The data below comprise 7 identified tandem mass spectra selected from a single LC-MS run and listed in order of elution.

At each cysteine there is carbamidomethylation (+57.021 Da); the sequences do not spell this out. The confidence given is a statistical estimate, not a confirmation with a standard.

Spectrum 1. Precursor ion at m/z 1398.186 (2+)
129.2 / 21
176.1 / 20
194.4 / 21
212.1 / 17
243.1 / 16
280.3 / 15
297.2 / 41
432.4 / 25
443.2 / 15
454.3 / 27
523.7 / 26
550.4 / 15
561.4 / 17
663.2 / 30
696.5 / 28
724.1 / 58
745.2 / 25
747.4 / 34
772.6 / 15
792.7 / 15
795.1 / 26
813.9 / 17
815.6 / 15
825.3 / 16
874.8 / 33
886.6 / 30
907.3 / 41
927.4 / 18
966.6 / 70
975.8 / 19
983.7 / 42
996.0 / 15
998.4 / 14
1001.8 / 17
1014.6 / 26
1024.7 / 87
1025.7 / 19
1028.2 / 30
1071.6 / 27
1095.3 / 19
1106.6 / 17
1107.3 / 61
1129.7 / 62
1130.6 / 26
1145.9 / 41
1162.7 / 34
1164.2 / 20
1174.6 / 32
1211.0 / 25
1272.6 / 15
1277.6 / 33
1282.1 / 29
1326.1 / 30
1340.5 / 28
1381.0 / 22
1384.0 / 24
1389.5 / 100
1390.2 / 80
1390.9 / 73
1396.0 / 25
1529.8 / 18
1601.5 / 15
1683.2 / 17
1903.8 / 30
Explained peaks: 1389.5: parent-H2O 2+ | 966.6: b8-NH3 | 1129.7: y11 | 983.7: b8 | 907.3: y17 2+ | 454.3: b4-NH3 | 1014.6: y10-H2O | 1130.6: y11 isotope | 432.4: y4 | 129.2: y1-H2O | 1529.8: b13 | 212.1: b2-H2O | 561.4: y5 | 1272.6: b11 | 443.2: a4
Top hit: QTLQNPWDAFAEKHPVGSEVEGEVK
Probability correct: 90%
Also possible: none
Elemental formula: C124H187N33O41; Calculated monoisotopic mass: 2794.3562 Da

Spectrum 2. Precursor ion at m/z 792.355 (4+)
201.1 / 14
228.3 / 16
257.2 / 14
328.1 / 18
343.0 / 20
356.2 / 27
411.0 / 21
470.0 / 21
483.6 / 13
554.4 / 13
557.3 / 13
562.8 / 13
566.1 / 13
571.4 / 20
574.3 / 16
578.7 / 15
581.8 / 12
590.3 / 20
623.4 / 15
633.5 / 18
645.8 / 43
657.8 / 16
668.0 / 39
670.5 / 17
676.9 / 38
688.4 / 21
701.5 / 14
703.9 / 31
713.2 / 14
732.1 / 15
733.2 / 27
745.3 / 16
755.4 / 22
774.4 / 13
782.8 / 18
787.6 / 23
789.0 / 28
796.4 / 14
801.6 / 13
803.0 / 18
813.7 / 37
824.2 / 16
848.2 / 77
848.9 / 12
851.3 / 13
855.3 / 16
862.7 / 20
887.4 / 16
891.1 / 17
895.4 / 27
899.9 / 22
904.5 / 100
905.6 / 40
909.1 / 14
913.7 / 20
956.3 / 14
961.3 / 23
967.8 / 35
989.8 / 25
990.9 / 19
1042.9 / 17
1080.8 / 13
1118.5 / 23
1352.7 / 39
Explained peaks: 904.5: y15 2+ | 848.2: y14 2+ | 1352.7: y11 | 676.9: y11 2+ | 356.2: b5 | 989.8: y17 2+ | 787.6: b17 2+ | 1118.5: y9 | 228.3: b3 | 956.3: b20 2+ | 257.2: a4 | 851.3: b18 2+
Top hit: GAVGADPTMGDGCGILTQIPHGFFSEECSR
Probability correct: 90%
Also possible: none
Elemental formula: C133H204N38O46S3; Calculated monoisotopic mass: 3165.3954 Da

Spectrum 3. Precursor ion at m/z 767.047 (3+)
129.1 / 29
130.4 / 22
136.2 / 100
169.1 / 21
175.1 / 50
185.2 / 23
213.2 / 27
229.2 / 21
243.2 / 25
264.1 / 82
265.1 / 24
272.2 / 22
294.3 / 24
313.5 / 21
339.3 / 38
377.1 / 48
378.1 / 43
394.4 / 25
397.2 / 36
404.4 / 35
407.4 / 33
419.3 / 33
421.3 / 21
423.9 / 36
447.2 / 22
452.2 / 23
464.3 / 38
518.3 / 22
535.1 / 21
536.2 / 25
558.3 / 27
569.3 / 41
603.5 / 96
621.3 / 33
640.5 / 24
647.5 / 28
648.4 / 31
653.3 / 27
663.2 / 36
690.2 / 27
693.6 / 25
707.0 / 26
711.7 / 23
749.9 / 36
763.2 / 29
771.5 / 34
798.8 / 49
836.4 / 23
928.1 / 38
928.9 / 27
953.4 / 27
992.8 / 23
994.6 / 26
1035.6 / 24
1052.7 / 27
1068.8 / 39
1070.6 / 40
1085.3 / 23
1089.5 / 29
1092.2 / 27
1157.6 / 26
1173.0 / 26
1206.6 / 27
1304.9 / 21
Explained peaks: 603.5: y10 2+ | 175.1: y1 | 404.4: y6 2+ | 419.3: y3 | 648.4: b7-H2O | 647.5: y5 | 711.7: b14 2+ | 452.2: b5-H2O | 272.2: y2 | 518.3: y4
Top hit: LGLSVPVAEVEPDDACEVFPR
Probability correct: 90%
Also possible: none
Elemental formula: C101H159N25O34S; Calculated monoisotopic mass: 2298.1202 Da

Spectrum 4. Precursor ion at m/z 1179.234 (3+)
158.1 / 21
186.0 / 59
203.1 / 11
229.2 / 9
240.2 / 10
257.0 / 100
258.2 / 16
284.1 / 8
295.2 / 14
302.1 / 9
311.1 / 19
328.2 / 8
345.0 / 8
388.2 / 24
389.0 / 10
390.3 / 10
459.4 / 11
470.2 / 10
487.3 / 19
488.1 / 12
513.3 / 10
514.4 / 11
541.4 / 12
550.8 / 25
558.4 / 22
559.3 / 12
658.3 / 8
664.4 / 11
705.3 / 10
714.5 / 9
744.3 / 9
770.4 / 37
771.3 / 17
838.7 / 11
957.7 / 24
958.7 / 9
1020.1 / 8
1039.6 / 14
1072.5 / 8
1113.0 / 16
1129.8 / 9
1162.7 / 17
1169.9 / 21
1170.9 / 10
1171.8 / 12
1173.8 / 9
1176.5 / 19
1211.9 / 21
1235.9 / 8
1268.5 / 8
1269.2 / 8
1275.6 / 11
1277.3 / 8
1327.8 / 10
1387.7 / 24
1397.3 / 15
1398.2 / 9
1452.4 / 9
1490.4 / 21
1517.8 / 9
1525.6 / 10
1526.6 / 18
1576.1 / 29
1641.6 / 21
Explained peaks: 257.0: b3 | 186.0: b2 | 770.4: y14 2+ | 550.8: y9 2+ | 957.7: y18 2+ | 388.2: b4 | 558.4: b6 | 158.1: a2 or y1-NH3 | 487.3: b5 | 541.4: y4-H2O or b6-NH3 | 664.4: y12 2+ | 470.2: b5-NH3 | 240.2: b3-NH3 | 1525.6: y29 2+ | 1327.8: y12 | 229.2: a3 | 744.3: b8 | 1072.5: y20 2+ | 1268.5: y23 2+
Top hit: NAAMVAGETGVDYLMVGGLFPDGVAPDAEEVRER
Probability correct: 90%
Also possible: none
Elemental formula: C152H239N41O52S2; Calculated monoisotopic mass: 3534.6759 Da

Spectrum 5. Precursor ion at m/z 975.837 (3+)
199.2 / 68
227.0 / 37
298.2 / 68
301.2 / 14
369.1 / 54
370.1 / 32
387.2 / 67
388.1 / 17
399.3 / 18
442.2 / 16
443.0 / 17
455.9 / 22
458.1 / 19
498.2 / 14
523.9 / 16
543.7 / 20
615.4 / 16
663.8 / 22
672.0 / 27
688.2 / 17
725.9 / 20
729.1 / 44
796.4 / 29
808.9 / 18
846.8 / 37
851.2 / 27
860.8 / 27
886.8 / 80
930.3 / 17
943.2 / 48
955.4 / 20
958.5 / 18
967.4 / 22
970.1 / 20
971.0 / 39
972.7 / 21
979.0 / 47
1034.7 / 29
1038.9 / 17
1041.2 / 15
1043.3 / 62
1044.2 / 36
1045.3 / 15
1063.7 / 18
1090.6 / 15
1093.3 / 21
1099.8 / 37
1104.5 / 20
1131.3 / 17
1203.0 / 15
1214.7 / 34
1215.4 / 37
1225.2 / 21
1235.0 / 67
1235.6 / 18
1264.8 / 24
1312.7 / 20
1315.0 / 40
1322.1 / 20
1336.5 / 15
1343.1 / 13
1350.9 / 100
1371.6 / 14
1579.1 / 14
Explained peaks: 886.8: y16 2+ | 298.2: b3 | 199.2: a2 | 1043.3: y19 2+ | 943.2: y17 2+ | 729.1: y13 2+ | 1315.0: y24 2+ | 971.0: b19 2+ | 227.0: b2 | 1099.8: y20 2+ | 1214.7: y22 2+ | 851.2: y15 2+ | 458.1: y7 2+ | 399.3: b4 | 1090.6: y20-H2O 2+ | 498.2: b5
Top hit: IIATVDDLEALAEDDAADVAVLQGWRR
Probability correct: 90%
Also possible: none
Elemental formula: C127H205N35O44; Calculated monoisotopic mass: 2924.4880 Da

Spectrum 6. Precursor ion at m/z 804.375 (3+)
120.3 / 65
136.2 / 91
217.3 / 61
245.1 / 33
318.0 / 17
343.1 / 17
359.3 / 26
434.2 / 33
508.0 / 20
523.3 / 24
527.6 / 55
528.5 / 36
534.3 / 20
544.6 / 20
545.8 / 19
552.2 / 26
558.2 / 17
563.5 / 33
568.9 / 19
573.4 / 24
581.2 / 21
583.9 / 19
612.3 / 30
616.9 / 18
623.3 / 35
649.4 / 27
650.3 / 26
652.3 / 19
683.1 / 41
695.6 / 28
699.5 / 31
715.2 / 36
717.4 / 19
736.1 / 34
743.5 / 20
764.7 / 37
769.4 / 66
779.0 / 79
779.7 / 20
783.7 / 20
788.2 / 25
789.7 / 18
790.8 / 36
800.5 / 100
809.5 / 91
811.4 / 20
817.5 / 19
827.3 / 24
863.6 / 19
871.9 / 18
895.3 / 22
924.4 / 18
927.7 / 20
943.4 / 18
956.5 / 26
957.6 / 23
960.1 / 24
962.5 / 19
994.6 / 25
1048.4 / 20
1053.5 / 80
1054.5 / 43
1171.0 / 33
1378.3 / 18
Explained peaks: 809.5: y7 | 136.2: imm. Y | 1053.5: y9 | 120.3: imm. F | 527.6: y9 2+ | 1054.5: y9 isotope | 563.5: y5 | 1171.0: y21 2+ | 612.3: b7-H2O | 956.5: y8 | 359.3: b4 | 573.4: b6 | 743.5: b8-H2O | 1048.4: b11
Top hit: AVTSVDGMTADFYPFDMAFLGR
Probability correct: 90%
Also possible: none
Elemental formula: C109H159N25O33S2; Calculated monoisotopic mass: 2410.0974 Da

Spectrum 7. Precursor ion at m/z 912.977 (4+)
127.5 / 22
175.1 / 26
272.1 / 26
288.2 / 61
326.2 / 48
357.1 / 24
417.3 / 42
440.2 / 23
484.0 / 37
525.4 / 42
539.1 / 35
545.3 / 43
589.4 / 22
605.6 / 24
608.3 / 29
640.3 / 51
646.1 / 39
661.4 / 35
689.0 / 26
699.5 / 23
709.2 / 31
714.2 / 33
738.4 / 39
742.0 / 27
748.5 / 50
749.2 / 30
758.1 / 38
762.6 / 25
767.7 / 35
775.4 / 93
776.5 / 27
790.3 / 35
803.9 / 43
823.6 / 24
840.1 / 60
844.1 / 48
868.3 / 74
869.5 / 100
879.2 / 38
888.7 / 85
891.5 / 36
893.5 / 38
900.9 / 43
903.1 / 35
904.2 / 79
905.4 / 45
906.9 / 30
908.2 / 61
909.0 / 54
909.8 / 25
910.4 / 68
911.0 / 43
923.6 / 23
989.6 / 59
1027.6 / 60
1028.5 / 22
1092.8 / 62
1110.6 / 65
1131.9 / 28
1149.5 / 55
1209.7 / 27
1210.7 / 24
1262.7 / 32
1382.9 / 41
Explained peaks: 869.5: b10 | 775.4: y7 | 1110.6: b13 | 288.2: y2 | 989.6: y9 | 1149.5: y10 | 844.1: y15 2+ | 545.3: y5 | 417.3: y3 | 525.4: b6 | 1262.7: y11 | 776.5: y7 isotope | 1209.7: b14 | 175.1: y1 | 605.6: b14 2+ | 1210.7: b14 isotope
Top hit: TGPGLVTAGDIGAVGDIQILNPDLVICTLDDGAEIR
Probability correct: 90%
Also possible: none
Elemental formula: C157H262N42O55S; Calculated monoisotopic mass: 3647.8716 Da

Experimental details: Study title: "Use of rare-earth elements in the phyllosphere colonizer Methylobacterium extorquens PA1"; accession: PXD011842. This one is from Methylorubrum extorquens PA1. The protease here was trypsin. Peptides were fragmented with HCD and the spectra were recorded on Orbitrap Fusion. Fragments were measured at unit resolution, so match them within 0.5 m/z.